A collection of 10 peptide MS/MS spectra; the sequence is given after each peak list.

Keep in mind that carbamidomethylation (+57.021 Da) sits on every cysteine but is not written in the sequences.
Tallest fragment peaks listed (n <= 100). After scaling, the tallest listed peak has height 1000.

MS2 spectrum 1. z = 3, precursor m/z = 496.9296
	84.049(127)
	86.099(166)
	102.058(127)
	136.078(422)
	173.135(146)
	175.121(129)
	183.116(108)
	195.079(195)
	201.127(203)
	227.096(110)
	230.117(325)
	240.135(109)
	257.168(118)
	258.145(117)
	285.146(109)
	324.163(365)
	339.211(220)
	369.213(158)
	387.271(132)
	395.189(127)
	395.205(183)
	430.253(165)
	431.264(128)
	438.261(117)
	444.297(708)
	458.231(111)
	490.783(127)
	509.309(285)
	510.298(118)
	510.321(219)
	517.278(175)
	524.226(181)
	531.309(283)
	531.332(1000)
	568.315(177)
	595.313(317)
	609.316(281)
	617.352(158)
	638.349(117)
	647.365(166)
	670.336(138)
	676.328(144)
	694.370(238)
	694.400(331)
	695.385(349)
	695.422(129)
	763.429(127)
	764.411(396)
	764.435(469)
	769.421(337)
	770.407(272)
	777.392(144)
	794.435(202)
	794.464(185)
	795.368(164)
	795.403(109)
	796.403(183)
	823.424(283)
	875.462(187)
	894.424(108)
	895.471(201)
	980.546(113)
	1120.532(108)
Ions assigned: 175.121 [y1]; 387.271 [y3]; 444.297 [y4]; 531.332 [y5]; 694.400 [y6]; 823.424 [y7]; 609.316 [y11(2+)]; 201.127 [b2]; 369.213 [b4]; 595.313 [b6]; 795.403 [b8]; 257.168 [y2-NH3]; 183.116 [b2-H2O]; 777.392 [b8-H2O]; 86.099 [imm(L/I)]; 136.078 [imm(Y)]
Call: VTAPPEAEYSGLVR [near certain]
PTMs: none | Monoisotopic mass: 1487.7620 Da | Precursor mass error: +3.3 ppm | Explained intensity: 34% | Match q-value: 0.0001 | Observed mass: 1487.767 Da

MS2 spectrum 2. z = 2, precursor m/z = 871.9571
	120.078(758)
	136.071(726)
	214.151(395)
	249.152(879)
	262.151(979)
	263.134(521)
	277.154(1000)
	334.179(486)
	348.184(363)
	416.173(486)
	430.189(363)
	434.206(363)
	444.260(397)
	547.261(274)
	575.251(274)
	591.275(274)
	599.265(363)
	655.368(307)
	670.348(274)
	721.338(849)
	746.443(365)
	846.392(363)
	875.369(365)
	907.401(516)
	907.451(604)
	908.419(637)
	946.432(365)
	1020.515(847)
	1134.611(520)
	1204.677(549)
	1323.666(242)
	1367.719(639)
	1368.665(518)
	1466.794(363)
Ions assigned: 262.151 [y2]; 434.206 [y4]; 721.338 [y7]; 1020.515 [y9]; 1367.719 [y12]; 277.154 [b2]; 1204.677 [b10-H2O]; 334.179 [internal-VYA]
Call: YLVYAILWSLSGDSR [very likely]
PTMs: none | Monoisotopic mass: 1741.9039 Da | Precursor mass error: -2.5 ppm | Explained intensity: 33% | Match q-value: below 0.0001 | Observed mass: 1741.900 Da

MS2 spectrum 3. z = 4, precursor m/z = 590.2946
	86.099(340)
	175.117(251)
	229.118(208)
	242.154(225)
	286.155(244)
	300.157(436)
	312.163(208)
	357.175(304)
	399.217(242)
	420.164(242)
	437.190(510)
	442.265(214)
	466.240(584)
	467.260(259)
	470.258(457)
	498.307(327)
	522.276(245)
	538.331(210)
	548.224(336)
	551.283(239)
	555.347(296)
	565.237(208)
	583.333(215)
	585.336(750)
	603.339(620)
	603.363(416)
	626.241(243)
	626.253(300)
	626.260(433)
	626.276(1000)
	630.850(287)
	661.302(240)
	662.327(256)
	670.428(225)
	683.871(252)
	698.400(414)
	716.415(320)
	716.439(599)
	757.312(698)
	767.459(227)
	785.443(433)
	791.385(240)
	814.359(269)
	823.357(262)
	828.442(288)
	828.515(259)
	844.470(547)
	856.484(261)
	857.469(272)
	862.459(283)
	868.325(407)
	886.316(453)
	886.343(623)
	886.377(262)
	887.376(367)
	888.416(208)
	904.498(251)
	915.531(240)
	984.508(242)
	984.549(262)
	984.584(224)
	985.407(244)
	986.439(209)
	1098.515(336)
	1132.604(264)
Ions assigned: 175.117 [y1]; 466.240 [y3]; 626.276 [y4]; 757.312 [y5]; 886.343 [y6]; 985.407 [y7]; 1098.515 [y8]; 888.416 [y14(2+)]; 300.157 [b3]; 399.217 [b4]; 470.258 [b5]; 1132.604 [b11]; 630.850 [b12(2+)]; 286.155 [y2-NH3]; 823.357 [y13-NH3(2+)]; 442.265 [a5]; 357.175 [internal-GEVA]; 437.190 [internal-QGNH]; 86.099 [imm(L/I)]
Call: LGEVALLQGNHQIVEMCYQR [near certain]
PTMs: only the fixed ones | Monoisotopic mass: 2357.1620 Da | Precursor mass error: -5.4 ppm | Explained intensity: 34% | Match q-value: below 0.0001 | Observed mass: 2357.149 Da

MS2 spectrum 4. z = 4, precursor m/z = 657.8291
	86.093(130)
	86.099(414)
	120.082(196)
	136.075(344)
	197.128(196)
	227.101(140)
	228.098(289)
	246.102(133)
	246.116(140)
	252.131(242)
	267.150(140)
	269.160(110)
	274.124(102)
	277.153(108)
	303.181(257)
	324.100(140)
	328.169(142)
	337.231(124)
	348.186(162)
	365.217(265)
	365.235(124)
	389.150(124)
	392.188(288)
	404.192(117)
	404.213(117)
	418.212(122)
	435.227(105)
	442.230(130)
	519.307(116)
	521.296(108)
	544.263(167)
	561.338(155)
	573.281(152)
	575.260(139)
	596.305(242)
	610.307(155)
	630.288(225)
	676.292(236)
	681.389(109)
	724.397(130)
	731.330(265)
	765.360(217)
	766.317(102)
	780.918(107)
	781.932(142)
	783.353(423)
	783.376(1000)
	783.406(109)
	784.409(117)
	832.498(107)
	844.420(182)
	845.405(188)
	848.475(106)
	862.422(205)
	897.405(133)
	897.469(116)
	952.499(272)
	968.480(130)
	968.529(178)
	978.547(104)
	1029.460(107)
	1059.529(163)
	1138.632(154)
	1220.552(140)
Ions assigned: 348.186 [y3]; 435.227 [y4]; 783.376 [y7]; 392.188 [y7(2+)]; 1059.529 [y9]; 862.422 [y14(2+)]; 442.230 [b5]; 596.305 [b7]; 765.360 [y7-H2O]; 228.098 [b3-H2O]; 365.217 [internal-AVPP]; 389.150 [internal-DLC]; 561.338 [internal-PPGLPV]; 86.099 [imm(L/I)]; 136.075 [imm(Y)]
Call: SSAVPPGLPVYLDLCYIPNHSNSK [very likely]
PTMs: only the fixed ones | Monoisotopic mass: 2627.3054 Da | Precursor mass error: -6.9 ppm | Explained intensity: 35% | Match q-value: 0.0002 | Observed mass: 2627.287 Da

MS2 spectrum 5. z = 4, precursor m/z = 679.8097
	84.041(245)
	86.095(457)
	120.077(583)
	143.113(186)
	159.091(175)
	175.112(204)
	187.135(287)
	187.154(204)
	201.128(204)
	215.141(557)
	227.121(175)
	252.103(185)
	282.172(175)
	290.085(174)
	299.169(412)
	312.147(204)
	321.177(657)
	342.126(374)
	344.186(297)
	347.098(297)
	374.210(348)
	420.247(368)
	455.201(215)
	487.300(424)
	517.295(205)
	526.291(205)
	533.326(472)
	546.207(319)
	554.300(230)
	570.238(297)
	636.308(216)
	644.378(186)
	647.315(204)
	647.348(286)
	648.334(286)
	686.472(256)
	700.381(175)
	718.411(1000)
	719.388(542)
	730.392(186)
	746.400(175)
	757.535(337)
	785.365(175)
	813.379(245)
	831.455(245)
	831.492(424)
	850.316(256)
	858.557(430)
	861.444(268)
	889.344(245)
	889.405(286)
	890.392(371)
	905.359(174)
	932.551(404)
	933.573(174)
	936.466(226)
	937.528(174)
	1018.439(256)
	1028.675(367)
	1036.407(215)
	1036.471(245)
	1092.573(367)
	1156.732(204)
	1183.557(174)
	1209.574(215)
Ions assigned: 321.177 [y3]; 420.247 [y4]; 533.326 [y5]; 718.411 [y7]; 831.492 [y8]; 932.551 [y9]; 1092.573 [y10]; 215.141 [b2]; 344.186 [b3]; 526.291 [b5-H2O]; 1018.439 [b9-H2O]; 299.169 [internal-LGQ]; 86.095 [imm(L/I)]
Call: TIELSDDDFLGECECTLGQIVSSK [very likely]
PTMs: only the fixed ones | Monoisotopic mass: 2715.2255 Da | Precursor mass error: -5.8 ppm | Explained intensity: 31% | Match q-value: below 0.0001 | Observed mass: 2715.210 Da

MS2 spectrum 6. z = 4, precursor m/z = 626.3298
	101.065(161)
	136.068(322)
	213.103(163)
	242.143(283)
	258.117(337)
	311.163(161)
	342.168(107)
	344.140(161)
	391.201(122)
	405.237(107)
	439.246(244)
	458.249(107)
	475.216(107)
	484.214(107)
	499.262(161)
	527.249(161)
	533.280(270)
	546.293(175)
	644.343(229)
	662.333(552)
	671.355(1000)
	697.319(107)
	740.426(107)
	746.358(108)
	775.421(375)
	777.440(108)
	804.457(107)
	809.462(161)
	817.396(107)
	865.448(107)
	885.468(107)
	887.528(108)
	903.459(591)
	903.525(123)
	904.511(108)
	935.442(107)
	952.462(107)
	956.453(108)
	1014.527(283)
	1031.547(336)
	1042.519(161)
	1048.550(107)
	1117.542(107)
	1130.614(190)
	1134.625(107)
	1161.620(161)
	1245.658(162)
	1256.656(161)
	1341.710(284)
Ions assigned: 533.280 [y4]; 662.333 [y5]; 775.421 [y6]; 903.459 [y7]; 1031.547 [y8]; 1130.614 [y9]; 1341.710 [y11]; 671.355 [y11(2+)]; 644.343 [b6]; 1048.550 [b9]; 1161.620 [b10]; 885.468 [y7-H2O]; 1014.527 [y8-NH3]; 391.201 [internal-VYQ]
Call: AWSSIVYQLIPNVQQLEMNLR [very likely]
PTMs: none | Monoisotopic mass: 2501.3101 Da | Precursor mass error: -8.0 ppm | Explained intensity: 47% | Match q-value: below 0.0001 | Observed mass: 2501.290 Da

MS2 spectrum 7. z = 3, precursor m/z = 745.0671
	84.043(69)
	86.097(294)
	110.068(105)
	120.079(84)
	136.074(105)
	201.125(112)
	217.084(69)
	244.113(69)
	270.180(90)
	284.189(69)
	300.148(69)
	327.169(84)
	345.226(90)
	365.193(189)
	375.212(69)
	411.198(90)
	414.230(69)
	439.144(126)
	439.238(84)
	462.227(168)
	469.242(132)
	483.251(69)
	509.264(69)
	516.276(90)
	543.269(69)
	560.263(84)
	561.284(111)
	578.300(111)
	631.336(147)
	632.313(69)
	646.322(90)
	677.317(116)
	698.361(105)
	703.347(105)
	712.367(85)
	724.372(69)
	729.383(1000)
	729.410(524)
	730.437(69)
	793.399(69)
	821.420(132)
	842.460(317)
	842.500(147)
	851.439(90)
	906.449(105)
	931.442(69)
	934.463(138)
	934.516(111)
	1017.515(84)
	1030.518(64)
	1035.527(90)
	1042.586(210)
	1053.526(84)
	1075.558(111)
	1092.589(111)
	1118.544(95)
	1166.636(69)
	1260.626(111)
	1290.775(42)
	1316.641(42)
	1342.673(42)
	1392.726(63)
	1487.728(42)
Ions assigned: 462.227 [y4]; 561.284 [y5]; 729.383 [y7]; 365.193 [y7(2+)]; 842.460 [y8]; 1042.586 [y10]; 270.180 [b3]; 934.463 [b8]; 1035.527 [b9]; 712.367 [y7-NH3]; 1017.515 [b9-H2O]; 1260.626 [b12-H2O]; 439.144 [internal-CMF]; 84.043 [imm(E-H2O)]; 86.097 [imm(L/I)]; 120.079 [imm(F)]
Call: VLGLCMFLTGVSLLPAVSAER [very likely]
PTMs: only the fixed ones | Monoisotopic mass: 2232.2010 Da | Precursor mass error: -9.6 ppm | Explained intensity: 41% | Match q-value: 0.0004 | Observed mass: 2232.179 Da

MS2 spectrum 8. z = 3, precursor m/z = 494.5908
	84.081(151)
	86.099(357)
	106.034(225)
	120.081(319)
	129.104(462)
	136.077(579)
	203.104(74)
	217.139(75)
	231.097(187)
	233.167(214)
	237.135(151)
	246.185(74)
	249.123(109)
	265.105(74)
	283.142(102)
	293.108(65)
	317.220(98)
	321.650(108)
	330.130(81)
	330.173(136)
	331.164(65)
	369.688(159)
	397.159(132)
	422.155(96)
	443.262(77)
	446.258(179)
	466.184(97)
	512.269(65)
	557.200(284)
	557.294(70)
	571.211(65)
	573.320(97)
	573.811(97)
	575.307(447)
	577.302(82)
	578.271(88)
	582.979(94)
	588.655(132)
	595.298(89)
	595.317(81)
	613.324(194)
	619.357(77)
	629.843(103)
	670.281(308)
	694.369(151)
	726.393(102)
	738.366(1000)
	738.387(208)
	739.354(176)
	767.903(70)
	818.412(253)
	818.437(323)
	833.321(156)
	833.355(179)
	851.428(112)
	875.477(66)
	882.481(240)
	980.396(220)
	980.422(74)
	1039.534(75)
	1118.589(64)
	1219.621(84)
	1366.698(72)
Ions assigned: 246.185 [y2]; 317.220 [y3]; 446.258 [y4]; 575.307 [y5]; 738.366 [y6]; 369.688 [y6(2+)]; 1039.534 [y9]; 231.097 [b2]; 129.104 [y1-H2O]; 557.294 [y5-H2O]; 613.324 [b6-H2O]; 726.393 [b7-H2O]; 203.104 [a2]; 330.130 [internal-EEA]; 422.155 [internal-YEE]; 84.081 [imm(K-NH3)]; 86.099 [imm(L/I)]; 136.077 [imm(Y)]
Call: TEVLTSLYEEAVK [near certain]
PTMs: none | Monoisotopic mass: 1480.7661 Da | Precursor mass error: -10.5 ppm | Explained intensity: 42% | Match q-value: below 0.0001 | Observed mass: 1480.751 Da

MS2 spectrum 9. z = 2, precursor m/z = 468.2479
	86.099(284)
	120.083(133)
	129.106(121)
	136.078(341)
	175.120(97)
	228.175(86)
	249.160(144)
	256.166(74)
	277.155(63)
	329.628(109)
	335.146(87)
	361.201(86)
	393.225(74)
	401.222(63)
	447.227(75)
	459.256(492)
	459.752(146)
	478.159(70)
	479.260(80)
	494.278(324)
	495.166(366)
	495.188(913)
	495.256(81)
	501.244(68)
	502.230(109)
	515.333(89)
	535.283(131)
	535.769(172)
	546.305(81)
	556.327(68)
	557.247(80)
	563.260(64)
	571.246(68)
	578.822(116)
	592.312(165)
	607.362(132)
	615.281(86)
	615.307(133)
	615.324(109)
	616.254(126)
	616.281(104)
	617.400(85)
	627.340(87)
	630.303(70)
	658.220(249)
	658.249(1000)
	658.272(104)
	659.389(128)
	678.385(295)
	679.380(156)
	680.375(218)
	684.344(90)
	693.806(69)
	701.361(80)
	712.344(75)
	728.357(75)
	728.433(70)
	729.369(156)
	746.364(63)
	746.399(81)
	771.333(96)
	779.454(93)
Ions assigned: 175.120 [y1]; 393.225 [y3]; 494.278 [y4]; 607.362 [y5]; 678.385 [y6]; 86.099 [imm(L/I)]; 120.083 [imm(F)]
Call: QEALTFAR [very likely]
PTMs: none | Monoisotopic mass: 934.4872 Da | Precursor mass error: -6.4 ppm | Explained intensity: 14% | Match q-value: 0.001 | Observed mass: 934.481 Da

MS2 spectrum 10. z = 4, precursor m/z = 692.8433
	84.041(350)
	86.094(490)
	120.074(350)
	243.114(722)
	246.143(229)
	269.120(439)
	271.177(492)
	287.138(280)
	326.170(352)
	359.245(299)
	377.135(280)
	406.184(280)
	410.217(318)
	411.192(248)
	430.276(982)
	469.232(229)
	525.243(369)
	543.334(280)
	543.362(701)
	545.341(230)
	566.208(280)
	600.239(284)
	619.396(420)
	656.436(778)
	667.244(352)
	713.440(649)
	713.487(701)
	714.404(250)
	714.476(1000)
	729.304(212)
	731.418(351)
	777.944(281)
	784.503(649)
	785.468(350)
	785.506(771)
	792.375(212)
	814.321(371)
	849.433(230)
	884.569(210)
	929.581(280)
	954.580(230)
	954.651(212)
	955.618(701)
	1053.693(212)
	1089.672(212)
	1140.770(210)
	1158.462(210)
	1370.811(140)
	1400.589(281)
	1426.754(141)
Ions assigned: 359.245 [y3]; 430.276 [y4]; 543.362 [y5]; 656.436 [y6]; 784.503 [y8]; 1053.693 [y11]; 566.208 [b4]; 667.244 [b5]; 814.321 [b6]; 271.177 [y2-NH3]; 287.138 [internal-QGT]; 86.094 [imm(L/I)]
Call: NQYCTFNDDIQGTASVAVAGLLAALR [very likely]
PTMs: only the fixed ones | Monoisotopic mass: 2767.3599 Da | Precursor mass error: -5.7 ppm | Explained intensity: 31% | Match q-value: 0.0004 | Observed mass: 2767.344 Da

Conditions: Material from Homo sapiens was analysed. Proteins were subjected to digestion with trypsin. Recorded on TripleTOF 5600.